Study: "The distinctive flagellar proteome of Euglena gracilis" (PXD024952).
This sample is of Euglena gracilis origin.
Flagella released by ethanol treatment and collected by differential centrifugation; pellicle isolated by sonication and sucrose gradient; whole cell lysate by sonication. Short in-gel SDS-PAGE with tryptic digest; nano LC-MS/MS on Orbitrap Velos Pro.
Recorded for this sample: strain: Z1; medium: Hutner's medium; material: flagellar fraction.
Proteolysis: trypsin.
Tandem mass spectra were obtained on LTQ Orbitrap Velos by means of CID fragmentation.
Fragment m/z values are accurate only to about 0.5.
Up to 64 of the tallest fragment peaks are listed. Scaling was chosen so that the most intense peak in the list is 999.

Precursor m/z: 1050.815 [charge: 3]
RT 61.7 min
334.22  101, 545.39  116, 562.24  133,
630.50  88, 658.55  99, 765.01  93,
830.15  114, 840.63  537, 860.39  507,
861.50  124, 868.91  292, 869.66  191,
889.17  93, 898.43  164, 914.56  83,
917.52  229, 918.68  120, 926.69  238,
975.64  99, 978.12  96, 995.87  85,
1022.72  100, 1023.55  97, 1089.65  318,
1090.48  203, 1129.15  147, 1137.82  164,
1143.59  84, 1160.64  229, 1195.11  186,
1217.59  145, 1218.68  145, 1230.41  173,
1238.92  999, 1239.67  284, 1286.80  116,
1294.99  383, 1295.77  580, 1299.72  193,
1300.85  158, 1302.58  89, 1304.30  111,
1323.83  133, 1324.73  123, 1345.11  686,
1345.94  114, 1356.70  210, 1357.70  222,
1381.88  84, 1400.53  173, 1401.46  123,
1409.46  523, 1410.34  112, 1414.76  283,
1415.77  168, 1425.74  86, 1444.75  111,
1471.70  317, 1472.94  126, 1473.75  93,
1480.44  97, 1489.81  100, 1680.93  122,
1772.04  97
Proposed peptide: FWEVISDEHGVD[Carbamidomethyl]PTGTYQGDSDLQLER (very low) / FWEVISDEH[Carbamidomethyl]GVDPTGTYQGDSDLQLER (very low) / FWEVISDE[Carbamidomethyl]HGVDPTGTYQGDSDLQLER (very low) / FWEVISD[Carbamidomethyl]EHGVDPTGTYQGDSDLQLER (very low)
The peaks do not settle the modification site.
Measured neutral mass: 3149.423 Da
Annotation for the first candidate: {"y4": 545.39, "y5": 658.55, "y7": 860.39, "y8": 975.64, "y10": 1160.64, "y11": 1323.83, "y15^2": 840.63, "y16^2": 926.69, "y20^2": 1137.82, "y21^2": 1195.11, "y22^2": 1238.92, "y24^2": 1345.11, "y25^2": 1409.46, "b2": 334.22, "b4": 562.24, "b9": 1143.59, "b11": 1299.72, "b12": 1471.70, "b16^2": 914.56, "y16-H2O^2": 917.52, "y23^2 or b23-H2O^2": 1294.99, "y7 M+1": 861.50, "b11 M+1": 1300.85, "y11 M+1": 1324.73}